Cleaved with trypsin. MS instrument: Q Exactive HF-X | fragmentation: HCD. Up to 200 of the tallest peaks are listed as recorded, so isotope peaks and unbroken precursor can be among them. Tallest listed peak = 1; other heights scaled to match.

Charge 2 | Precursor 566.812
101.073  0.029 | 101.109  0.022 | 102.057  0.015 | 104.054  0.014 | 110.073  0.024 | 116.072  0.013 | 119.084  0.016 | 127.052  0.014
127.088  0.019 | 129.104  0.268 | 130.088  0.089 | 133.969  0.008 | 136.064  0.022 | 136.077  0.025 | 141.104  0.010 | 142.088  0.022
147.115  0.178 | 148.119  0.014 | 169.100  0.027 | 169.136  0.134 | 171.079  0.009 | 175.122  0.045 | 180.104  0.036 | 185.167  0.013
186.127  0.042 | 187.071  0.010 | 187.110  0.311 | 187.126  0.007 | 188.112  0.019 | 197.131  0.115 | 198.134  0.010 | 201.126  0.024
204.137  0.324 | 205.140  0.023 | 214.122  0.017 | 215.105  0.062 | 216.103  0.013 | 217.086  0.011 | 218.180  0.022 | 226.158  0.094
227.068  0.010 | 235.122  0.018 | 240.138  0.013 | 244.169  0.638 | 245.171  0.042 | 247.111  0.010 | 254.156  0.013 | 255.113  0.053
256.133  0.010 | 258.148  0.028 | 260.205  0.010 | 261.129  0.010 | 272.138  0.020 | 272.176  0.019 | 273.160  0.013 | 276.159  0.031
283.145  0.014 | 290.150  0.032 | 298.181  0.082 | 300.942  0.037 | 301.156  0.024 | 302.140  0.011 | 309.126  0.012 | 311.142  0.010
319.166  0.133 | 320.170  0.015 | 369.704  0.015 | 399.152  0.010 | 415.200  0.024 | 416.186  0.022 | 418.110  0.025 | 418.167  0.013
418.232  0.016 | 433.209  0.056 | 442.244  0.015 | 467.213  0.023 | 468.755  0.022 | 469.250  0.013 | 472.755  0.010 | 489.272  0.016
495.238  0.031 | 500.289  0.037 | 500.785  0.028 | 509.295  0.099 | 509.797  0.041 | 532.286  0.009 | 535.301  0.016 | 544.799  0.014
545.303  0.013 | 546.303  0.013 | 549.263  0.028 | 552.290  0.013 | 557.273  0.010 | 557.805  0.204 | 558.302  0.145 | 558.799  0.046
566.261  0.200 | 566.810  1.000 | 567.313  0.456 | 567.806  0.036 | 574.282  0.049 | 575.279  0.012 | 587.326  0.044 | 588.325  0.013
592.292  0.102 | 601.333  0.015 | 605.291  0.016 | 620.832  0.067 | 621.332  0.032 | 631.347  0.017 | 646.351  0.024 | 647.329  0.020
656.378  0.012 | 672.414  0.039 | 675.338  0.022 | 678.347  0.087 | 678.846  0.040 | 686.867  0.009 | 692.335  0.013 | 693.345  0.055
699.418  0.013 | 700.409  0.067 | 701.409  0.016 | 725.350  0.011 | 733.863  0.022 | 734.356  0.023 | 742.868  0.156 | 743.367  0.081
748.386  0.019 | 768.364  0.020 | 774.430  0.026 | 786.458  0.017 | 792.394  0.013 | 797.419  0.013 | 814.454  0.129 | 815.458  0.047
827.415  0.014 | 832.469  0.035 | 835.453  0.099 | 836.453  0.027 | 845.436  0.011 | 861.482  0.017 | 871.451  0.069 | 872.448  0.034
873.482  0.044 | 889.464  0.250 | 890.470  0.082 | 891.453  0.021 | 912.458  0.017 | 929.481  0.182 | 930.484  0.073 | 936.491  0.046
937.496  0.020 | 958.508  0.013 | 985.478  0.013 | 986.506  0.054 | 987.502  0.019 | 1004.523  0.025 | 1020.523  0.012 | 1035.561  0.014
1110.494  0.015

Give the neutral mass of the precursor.
With 1.00728 as the proton mass, (m/z − 1.00728) × 2 = 1131.609 Da.

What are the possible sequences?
{"DRITTINN[Deamidated]GK": "99%"}

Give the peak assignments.
immonium K 101.109
y1-H2O 129.104
y1-NH3 130.088
y1 147.115
y1 M+1 148.119
y2-H2O 186.127
y2-NH3 187.110
y2-NH3 M+1 188.112
y2 204.137
y2 M+1 205.140
b2-NH3 255.113
b2 272.138
y3-H2O 301.156
y3-NH3 302.140
y3 319.166
y3 M+1 320.170
y4-H2O 415.200
y4-NH3 416.186
y4 433.209
b4-NH3 469.250
y9-H2O²⁺ 500.289
y9-H2O²⁺ M+1 500.785
y9²⁺ 509.295
y9²⁺ M+1 509.797
prec-H2O²⁺ 557.805
prec-H2O²⁺ M+1 558.302
prec-H2O²⁺ M+2 558.799
prec²⁺ 566.810
prec²⁺ M+1 567.313
b5 587.326
b5 M+1 588.325
a6 672.414
b6 700.409
b6 M+1 701.409
y7 748.386
a7 786.458
b7-NH3 797.419
b7 814.454
b7 M+1 815.458
y8 861.482
b8-NH3 912.458
b8 929.481
b8 M+1 930.484
a9 958.508
b9 986.506
b9 M+1 987.502

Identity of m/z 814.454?
The peak at m/z 814.454 is assigned to b7, which represents the first 7 residues (DRITTIN), charge 1+.

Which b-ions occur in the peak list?
b2, b5, b6, b7, b8 and b9.

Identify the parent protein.
Leucine--tRNA ligase (leuS, A0AAW9K734, Carnobacterium maltaromaticum), residues 643 to 652 (not unique: other genes encoding it, 5).

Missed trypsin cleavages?
1, C-terminal to R2.